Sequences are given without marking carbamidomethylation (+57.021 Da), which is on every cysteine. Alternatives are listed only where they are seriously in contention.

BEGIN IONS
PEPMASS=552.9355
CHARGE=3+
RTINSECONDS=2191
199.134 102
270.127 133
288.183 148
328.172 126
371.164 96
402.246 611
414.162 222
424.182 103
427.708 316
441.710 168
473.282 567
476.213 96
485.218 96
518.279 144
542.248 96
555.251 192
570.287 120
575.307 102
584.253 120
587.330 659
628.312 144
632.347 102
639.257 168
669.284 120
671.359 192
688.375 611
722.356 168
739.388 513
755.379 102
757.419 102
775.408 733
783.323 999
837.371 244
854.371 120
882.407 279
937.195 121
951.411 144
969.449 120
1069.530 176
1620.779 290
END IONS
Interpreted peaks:
402.246: y4+
473.282: y5+ +A
587.330: y6+ +N
688.375: y7+ +T
775.408: y8+ +S
669.284: b7+
783.323: b8+ +N
485.218: b10++ +VS
671.359: y7-NH3+
951.411: b10-H2O+
476.213: b10-H2O++
584.253: b12-NH3++
Best match: GSCHIGGNVSTNAGGLR [0.90]
Formula: C65H109N25O24S
Precursor mass error: +2.9 ppm
Bonds covered: 7 of 16
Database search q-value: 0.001
Order not fixed by the main ion series: G1-G7, G14-R17

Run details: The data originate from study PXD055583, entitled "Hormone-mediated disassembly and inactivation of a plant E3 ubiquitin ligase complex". The biological source of the sample is Arabidopsis thaliana. Samples loaded on concentrator gel, in-gel trypsin digestion (Bruker Proteineer); nanoLC on BEH C18 column, 150 min gradient; TripleTOF 5600, positive ESI, information-dependent acquisition. Protease: trypsin. What were the spectra measured on? TripleTOF 5600.